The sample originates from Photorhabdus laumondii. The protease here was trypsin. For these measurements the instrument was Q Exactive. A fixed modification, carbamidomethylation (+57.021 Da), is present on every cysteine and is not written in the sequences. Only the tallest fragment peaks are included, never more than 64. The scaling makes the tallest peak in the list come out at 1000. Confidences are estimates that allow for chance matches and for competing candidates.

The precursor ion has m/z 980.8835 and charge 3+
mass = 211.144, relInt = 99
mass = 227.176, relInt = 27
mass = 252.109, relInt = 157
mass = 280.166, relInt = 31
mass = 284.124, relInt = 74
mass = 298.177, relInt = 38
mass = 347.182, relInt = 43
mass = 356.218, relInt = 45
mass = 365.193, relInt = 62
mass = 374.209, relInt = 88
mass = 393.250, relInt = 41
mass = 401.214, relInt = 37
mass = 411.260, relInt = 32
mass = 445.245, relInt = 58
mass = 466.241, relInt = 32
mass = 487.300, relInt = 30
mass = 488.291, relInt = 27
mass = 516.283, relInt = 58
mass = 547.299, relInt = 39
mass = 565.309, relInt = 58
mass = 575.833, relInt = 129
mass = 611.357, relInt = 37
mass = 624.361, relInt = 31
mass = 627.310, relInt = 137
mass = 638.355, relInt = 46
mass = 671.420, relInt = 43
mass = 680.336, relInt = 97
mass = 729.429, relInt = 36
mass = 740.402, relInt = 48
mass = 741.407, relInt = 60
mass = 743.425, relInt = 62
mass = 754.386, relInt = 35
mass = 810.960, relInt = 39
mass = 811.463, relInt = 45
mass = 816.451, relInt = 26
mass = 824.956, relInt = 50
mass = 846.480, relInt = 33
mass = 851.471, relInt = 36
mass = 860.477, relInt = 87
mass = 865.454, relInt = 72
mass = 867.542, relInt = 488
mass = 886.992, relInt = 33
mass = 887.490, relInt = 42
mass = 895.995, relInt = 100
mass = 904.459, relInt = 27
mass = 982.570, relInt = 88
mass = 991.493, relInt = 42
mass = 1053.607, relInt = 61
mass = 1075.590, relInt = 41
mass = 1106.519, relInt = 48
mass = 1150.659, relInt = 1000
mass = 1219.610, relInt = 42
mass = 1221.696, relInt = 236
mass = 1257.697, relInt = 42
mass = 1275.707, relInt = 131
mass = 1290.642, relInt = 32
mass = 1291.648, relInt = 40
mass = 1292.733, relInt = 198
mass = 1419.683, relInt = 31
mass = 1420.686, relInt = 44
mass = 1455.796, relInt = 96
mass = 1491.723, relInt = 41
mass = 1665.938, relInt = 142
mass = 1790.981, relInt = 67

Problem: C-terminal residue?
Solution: Arginine (R).

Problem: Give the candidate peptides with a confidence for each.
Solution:
1) HNLTVDGKPLSLPLYAAPADPVALLAQR (99%)

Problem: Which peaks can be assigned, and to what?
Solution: 487.30 (y4); 671.42 (y6); 867.54 (y8); 982.57 (y9); 1053.61 (y10); 1150.66 (y11); 575.83 (y11^2+); 1221.70 (y12); 611.36 (y12^2+); 1292.73 (y13); 1455.80 (y14); 1665.94 (y16); 252.11 (b2); 365.19 (b3); 466.24 (b4); 565.31 (b5); 680.34 (b6); 865.45 (b8); 1075.59 (b10); 1275.71 (b12); 638.36 (b12^2+); 743.43 (b14^2+); 824.96 (b15^2+); 860.48 (b16^2+); 1790.98 (b17); 896.00 (b17^2+); 347.18 (b3-18); 547.30 (b5-18); 1257.70 (b12-18); 816.45 (b15-17^2+); 851.47 (b16-18^2+); 886.99 (b17-18^2+); 211.14 (PL internal); 280.17 (PLS-18 internal); 284.12 (PAD internal); 298.18 (PLS internal); 374.21 (PLY internal); 411.26 (PLSL internal); 445.25 (PLYA internal); 516.28 (PLYAA internal); 887.49 (b17-18^2+ iso1)
Probable second peptide in the scan: IIELAEALDSYIPEPER, 2+, precursor 979.51. Ions: 227.18 (b2); 356.22 (b3); 401.21 (y3); 627.31 (y5); 740.40 (y6)